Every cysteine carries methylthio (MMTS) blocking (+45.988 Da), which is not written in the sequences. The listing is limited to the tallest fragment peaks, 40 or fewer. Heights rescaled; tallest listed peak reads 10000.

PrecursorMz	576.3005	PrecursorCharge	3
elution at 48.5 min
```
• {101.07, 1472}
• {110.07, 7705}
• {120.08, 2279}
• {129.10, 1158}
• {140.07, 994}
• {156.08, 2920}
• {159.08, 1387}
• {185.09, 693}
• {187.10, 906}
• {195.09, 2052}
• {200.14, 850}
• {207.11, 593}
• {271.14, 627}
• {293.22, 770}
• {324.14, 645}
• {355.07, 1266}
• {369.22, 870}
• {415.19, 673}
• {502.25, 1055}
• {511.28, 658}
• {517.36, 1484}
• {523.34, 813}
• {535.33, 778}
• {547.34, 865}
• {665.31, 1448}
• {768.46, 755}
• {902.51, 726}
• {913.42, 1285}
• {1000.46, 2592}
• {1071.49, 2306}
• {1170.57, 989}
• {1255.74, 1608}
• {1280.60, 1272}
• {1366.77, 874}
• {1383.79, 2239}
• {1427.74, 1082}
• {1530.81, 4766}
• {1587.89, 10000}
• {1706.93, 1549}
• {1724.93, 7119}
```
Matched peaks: y8 = 902.51 | y13 = 1427.74 | a2 = 159.08 | imm H = 110.07
Ranking:
1) DAISTAHEEETVLALK [tentative]
Neutral mass: 1725.880 Da

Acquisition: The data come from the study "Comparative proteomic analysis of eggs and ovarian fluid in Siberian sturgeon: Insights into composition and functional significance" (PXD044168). Sample organism: Acipenser baerii. Comparative proteomic study of eggs and ovarian fluid collected from the same five hormonally stimulated Siberian sturgeon females in the spawning season. The aim was to characterise the protein composition of both materials and identify differentially abundant proteins and their functions. Digestion protease: trypsin. The instrument used was Orbitrap Exploris 480.